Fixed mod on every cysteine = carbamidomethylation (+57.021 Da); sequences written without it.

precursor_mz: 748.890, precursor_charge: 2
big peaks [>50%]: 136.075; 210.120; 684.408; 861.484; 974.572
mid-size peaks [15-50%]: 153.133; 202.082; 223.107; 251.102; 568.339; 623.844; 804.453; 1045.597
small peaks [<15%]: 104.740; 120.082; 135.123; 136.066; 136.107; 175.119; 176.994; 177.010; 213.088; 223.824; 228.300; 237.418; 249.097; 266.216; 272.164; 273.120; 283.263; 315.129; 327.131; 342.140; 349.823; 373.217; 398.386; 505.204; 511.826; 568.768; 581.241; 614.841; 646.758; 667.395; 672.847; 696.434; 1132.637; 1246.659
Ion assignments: 153.133 = y1 +K(+6) | 266.216 = y2 +I | 568.339 = y5 +NST | 861.484 = y8 +GHV | 974.572 = y9 +L | 1045.597 = y10 +A | 1132.637 = y11 +S | 623.844 = y12^2+ +N | 251.102 = b2 +YS | 135.123 = y1-18 | 136.107 = y1-17 | 614.841 = y12-18^2+ | 505.204 = b5-18 | 223.107 = a2 | 202.082 = int(SN) | 273.120 = int(NSA) | 136.075 = Imm-Y
Candidate sequences:
#1 YSNSALGHVNSTIK(+6) | 99%
Mods: a heavy SILAC label on K14
Calculated mass: 1495.7726 Da
Matched intensity: 53%
Bond coverage: 8 of 13
Observed mass: 1495.765 Da
Stretches of unproven order: Y1-S2, G7-V9, N10-T12

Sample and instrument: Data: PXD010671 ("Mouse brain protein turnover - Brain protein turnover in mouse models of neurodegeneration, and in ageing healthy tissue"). The biological material was derived from Mus musculus. Conditions of this sample: medium: heavy lysine (13C6-lysine) diet. The proteins were cleaved with trypsin. The instrument in this experiment was Q Exactive; ions were fragmented by HCD.